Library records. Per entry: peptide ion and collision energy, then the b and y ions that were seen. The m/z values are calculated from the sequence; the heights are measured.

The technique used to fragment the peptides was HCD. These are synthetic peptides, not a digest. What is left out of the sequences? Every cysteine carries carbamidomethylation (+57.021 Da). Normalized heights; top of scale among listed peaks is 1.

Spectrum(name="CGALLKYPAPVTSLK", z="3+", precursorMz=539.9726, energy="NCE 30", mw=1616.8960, ions={147.113: (0.060, "y1+"), 218.059: (0.140, "b2+"), 260.197: (0.030, "y2+"), 289.096: (0.370, "b3+"), 322.703: (0.370, "y6++"), 347.229: (0.040, "y3+"), 402.181: (0.220, "b4+"), 403.715: (0.070, "b7++"), 406.747: (0.230, "y8++"), 448.277: (0.160, "y4+"), 452.241: (0.070, "b8++"), 487.760: (0.070, "b9++"), 488.279: (0.120, "y9++"), 515.265: (0.170, "b5+"), 547.345: (0.080, "y5+"), 552.327: (0.050, "y10++"), 608.869: (0.020, "y11++"), 643.360: (0.130, "b6+"), 644.398: (1.000, "y6+"), 665.411: (0.030, "y12++"), 700.929: (0.050, "y13++"), 715.435: (0.170, "y7+"), 729.440: (0.050, "y14++"), 806.423: (0.200, "b7+"), 812.488: (0.720, "y8+"), 974.513: (0.090, "b9+"), 975.551: (0.160, "y9+"), 1103.646: (0.010, "y10+")})

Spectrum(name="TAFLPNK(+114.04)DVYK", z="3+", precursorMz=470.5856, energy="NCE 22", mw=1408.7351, ions={147.113: (0.040, "y1+"), 173.092: (0.290, "b2+"), 310.176: (0.050, "y2+"), 320.160: (0.110, "b3+"), 383.708: (0.010, "y5++"), 409.245: (0.040, "y3+"), 433.245: (0.050, "b4+"), 489.256: (1.000, "y7++"), 524.271: (0.080, "y4+"), 530.297: (0.010, "b5+"), 545.798: (0.170, "y8++"), 619.332: (0.490, "y9++"), 654.851: (0.100, "y10++"), 766.409: (0.030, "y5+"), 880.452: (0.030, "y6+"), 977.505: (0.300, "y7+")})

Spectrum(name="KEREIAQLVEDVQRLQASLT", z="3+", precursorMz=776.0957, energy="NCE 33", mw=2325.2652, ions={120.066: (0.310, "y1+"), 233.150: (0.310, "y2+"), 320.182: (0.040, "y3+"), 328.690: (0.010, "b5++"), 364.208: (0.050, "b6++"), 391.219: (0.030, "y4+"), 414.246: (0.080, "b3+"), 428.238: (0.490, "b7++"), 484.780: (1.000, "b8++"), 519.277: (0.030, "y5+"), 534.314: (0.530, "b9++"), 543.289: (0.030, "b4+"), 598.835: (0.170, "b10++"), 656.349: (0.310, "b11++"), 705.883: (0.060, "b12++"), 727.410: (0.090, "b6+"), 769.912: (0.030, "b13++"), 788.462: (0.060, "y7+"), 847.963: (0.160, "b14++"), 855.468: (0.160, "b7+"), 904.505: (0.140, "b15++"), 916.521: (0.100, "y8+"), 968.552: (0.440, "b8+"), 1004.053: (0.200, "b17++"), 1015.589: (0.060, "y9+"), 1035.071: (0.010, "y18++"), 1047.569: (0.310, "b18++"), 1067.621: (0.050, "b9+"), 1104.111: (0.070, "b19++"), 1130.616: (0.070, "y10+"), 1196.663: (0.020, "b10+"), 1259.659: (0.070, "y11+")})

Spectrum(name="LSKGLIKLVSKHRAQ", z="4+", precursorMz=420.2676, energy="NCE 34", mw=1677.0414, ions={147.076: (0.160, "y1+"), 201.123: (0.080, "b2+"), 218.114: (0.050, "y2+"), 256.140: (0.320, "y4++"), 285.201: (0.010, "b8+++"), 320.188: (0.090, "y5++"), 329.218: (0.020, "b3+"), 363.704: (0.310, "y6++"), 370.755: (0.030, "b7++"), 374.215: (0.330, "y3+"), 386.240: (0.150, "b4+"), 393.916: (0.010, "y10+++"), 413.238: (0.260, "y7++"), 427.297: (0.010, "b8++"), 431.610: (0.010, "y11+++"), 450.617: (0.080, "y12+++"), 469.780: (0.370, "y8++"), 493.316: (0.160, "y13+++"), 499.324: (0.250, "b5+"), 511.274: (1.000, "y4+"), 522.326: (0.200, "y14+++"), 533.828: (0.440, "y9++"), 590.370: (0.200, "y10++"), 612.408: (0.080, "b6+"), 639.369: (0.210, "y5+"), 646.912: (0.070, "y11++"), 675.422: (0.770, "y12++"), 726.401: (0.760, "y6+"), 740.503: (0.050, "b7+"), 825.469: (0.440, "y7+"), 938.553: (0.280, "y8+"), 1066.648: (0.090, "y9+"), 1179.732: (0.010, "y10+")})

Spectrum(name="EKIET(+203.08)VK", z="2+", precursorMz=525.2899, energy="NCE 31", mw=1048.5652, ions={147.113: (0.850, "y1+"), 246.181: (0.380, "y2+"), 258.145: (0.680, "b2+"), 371.229: (0.940, "b3+"), 460.769: (0.200, "y6++"), 500.271: (1.000, "b4+"), 679.351: (0.180, "y4+"), 792.435: (0.900, "y5+")})